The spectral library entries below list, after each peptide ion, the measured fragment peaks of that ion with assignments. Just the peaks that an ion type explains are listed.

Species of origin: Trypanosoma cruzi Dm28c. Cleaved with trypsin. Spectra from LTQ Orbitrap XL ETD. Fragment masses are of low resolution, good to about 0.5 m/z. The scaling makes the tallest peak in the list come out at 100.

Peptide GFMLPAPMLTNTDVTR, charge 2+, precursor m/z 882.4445
336.08 14 b3
421.24 6 a4
449.13 10 b4
450.15 2 b4+i
490.28 2 y4
574.50 30 y10²⁺
589.31 4 a6
591.38 3 y5
617.33 11 b6
618.29 4 b6+i
658.51 51 y12²⁺
705.49 8 y6
706.53 2 y6+i
715.04 23 y13²⁺
780.63 2 y14²⁺
806.42 14 y7
807.41 6 y7+i
845.41 3 b8
919.50 8 y8
920.47 4 y8+i
958.37 4 b9
959.45 2 b9+i
1050.52 3 y9
1147.53 39 y10
1148.56 29 y10+i
1218.68 5 y11
1219.65 4 y11+i
1297.69 2 y12-H2O
1315.61 100 y12
1316.55 73 y12+i
Probability correct: 0.99

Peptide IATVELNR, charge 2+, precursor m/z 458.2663
175.07 16 y1
185.05 21 b2
286.10 9 b3
289.15 11 y2
357.20 68 y6-H2O²⁺ or a4
366.19 20 y6²⁺
385.22 8 b4
402.21 33 y3
496.28 9 b5-H2O
513.34 7 y4-H2O
531.27 100 y4
532.28 13 y4+i
630.34 44 y5
631.34 8 y5+i
731.36 86 y6
732.31 13 y6+i
741.36 7 b7
784.37 11 y7-H2O
802.42 9 y7
Probability correct: 0.99

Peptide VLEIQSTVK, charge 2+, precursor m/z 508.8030
185.16 16 a2
213.07 21 b2
342.23 16 b3
347.24 3 y3
427.39 4 a4
434.30 15 y4
435.32 3 y4+i
455.29 6 b4
459.23 7 y8²⁺
555.41 3 a5
562.32 22 y5
563.39 6 y5+i
583.37 6 b5
584.28 2 b5+i
675.45 31 y6
676.43 12 y6+i
786.57 3 y7-H2O
804.44 100 y7
805.45 32 y7+i
917.48 5 y8
918.50 2 y8+i
Probability correct: 0.99

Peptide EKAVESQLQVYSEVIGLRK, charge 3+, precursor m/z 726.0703
240.07 9 b2-H2O
410.22 8 b4-H2O
473.32 18 y4
474.25 6 y4+i
539.27 8 b5-H2O
586.42 19 y5
587.42 8 y5+i
646.45 8 y11²⁺
668.53 6 y6-NH3
685.50 13 y6
767.01 9 y13²⁺
810.66 62 y14²⁺
814.46 6 y7
875.13 89 y15²⁺
901.56 16 y8
902.63 11 y8+i
924.74 52 y16²⁺
960.23 100 y17²⁺
1006.56 9 b18-H2O²⁺
1064.65 13 y9
1065.56 7 y9+i
1094.58 7 b10-H2O
1163.63 7 y10
Probability correct: 0.99